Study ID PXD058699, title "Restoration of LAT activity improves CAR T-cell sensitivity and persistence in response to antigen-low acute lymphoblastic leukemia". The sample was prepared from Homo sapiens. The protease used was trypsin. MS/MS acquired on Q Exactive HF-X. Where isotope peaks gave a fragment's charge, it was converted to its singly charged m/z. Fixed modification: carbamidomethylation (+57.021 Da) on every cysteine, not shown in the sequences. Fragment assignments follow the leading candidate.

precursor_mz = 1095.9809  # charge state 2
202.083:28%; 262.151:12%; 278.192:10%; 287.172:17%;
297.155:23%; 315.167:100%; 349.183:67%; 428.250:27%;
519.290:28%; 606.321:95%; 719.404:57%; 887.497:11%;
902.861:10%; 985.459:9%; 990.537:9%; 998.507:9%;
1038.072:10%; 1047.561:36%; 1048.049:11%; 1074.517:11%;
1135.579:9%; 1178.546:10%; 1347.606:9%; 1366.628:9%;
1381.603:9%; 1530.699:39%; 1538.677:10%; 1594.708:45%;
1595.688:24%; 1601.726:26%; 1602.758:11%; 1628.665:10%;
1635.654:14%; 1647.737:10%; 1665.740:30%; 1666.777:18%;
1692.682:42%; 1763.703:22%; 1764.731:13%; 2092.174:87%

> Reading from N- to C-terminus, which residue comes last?
That is arginine (R).

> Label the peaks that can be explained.
262.151 [y2], 349.183 [y3], 519.290 [y5], 606.321 [y6], 719.404 [y7], 985.459 [y9], 1635.654 [y15], 1692.682 [y16], 1763.703 [y17], 202.083 [b2], 315.167 [b3], 428.250 [b4], 887.497 [y9-H3PO4], 1135.579 [y11-H3PO4], 1594.708 [y16-H3PO4], 1665.740 [y17-H3PO4], 297.155 [b3-H2O], 287.172 [a3]

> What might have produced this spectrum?
NSLLAGGDDDTM[Oxidation]S[Phospho]VISGISSR
Confidence: 0.95

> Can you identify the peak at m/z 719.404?
The identity of the m/z 719.404 peak is y7: the last 7 residues (ISGISSR), charge 1+.

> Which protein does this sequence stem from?
Cohesin subunit SA-2 (STAG2, Q8N3U4), residues 1046 to 1066.

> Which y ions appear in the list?
y2, y3, y5, y6, y7, y9, y15, y16 and y17.